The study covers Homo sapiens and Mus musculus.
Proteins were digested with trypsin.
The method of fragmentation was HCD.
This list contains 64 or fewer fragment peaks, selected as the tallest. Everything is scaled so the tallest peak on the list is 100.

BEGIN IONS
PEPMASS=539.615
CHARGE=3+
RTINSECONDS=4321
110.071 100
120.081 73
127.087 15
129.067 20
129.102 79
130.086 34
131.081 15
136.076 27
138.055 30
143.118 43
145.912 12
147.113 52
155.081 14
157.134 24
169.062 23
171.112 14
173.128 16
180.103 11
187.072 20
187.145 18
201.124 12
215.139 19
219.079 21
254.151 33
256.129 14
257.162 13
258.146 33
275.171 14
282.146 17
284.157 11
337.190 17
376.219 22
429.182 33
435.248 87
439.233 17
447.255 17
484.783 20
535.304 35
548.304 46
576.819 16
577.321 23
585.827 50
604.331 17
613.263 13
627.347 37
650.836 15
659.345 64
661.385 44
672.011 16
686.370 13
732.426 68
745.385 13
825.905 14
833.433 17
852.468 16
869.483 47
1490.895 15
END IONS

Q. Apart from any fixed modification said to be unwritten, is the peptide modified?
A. Yes, modified as follows: oxidation on M4.

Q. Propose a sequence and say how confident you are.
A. EGLM(+15.99)TTVHAITATQK [99%]

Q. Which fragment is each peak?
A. 110.071 immonium H, 129.102 y1-H2O, 130.086 y1-NH3, 143.118 GL-CO internal, 147.113 y1, 169.062 b2-H2O, 171.112 GL internal, 173.128 TV-CO internal, 180.103 y3-NH3++, 187.072 b2, 187.145 IT-CO internal, 201.124 TV internal, 215.139 IT internal, 257.162 y2-H2O, 258.146 y2-NH3, 275.171 y2, 282.146 b3-H2O, 376.219 y3, 429.182 b4-H2O, 435.248 y8++, 439.233 TTVH internal, 447.255 y4, 484.783 y9++, 535.304 y10++, 548.304 y5, 576.819 y11-H2O++, 585.827 y11++, 627.347 y12-CH4SO++, 650.836 y12-NH3++, 659.345 y12++, 661.385 y6, 732.426 y7, 869.483 y8